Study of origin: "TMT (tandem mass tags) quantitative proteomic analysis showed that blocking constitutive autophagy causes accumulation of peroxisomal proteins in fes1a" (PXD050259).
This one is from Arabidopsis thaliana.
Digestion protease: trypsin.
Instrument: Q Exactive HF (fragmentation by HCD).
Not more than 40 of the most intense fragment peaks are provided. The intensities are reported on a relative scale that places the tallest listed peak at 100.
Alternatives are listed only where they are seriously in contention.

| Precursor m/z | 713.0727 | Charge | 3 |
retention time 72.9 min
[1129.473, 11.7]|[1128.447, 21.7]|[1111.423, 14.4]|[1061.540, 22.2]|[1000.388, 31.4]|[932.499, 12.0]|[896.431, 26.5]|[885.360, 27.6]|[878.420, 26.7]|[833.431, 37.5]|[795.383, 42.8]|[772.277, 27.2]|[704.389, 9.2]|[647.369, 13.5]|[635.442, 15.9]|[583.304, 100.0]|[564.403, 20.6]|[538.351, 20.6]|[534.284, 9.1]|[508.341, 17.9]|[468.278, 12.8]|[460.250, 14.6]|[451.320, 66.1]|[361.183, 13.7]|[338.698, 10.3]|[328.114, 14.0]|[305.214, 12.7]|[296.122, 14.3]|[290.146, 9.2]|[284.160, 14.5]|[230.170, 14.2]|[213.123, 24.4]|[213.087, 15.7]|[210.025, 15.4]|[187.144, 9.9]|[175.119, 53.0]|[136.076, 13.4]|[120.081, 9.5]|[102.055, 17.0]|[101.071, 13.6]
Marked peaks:
| m/z | ion |
|---|---|
| 451.320 | y1+ |
| 833.431 | b5+ |
| 1061.540 | b7+ |
| 564.403 | y2+ |
| 102.055 | imm E |
| 635.442 | y3+ |
| 101.071 | imm Q |
| 647.369 | b3+ |
| 305.214 | tag ion |
| 932.499 | b6+ |
| 704.389 | b4+ |
| 534.284 | b2+ |
Leading candidate: [+304.2071]-NDLGEVELEQAAIK[+304.2071]
Certainty: 99%
Not ruled out: none close
PTMs: a TMTpro tag on the N-terminus and a TMTpro tag on K14
Theoretical neutral mass: 2136.1923 Da
Cleavages seen: 9 of 13
Measured neutral mass: 2136.196 Da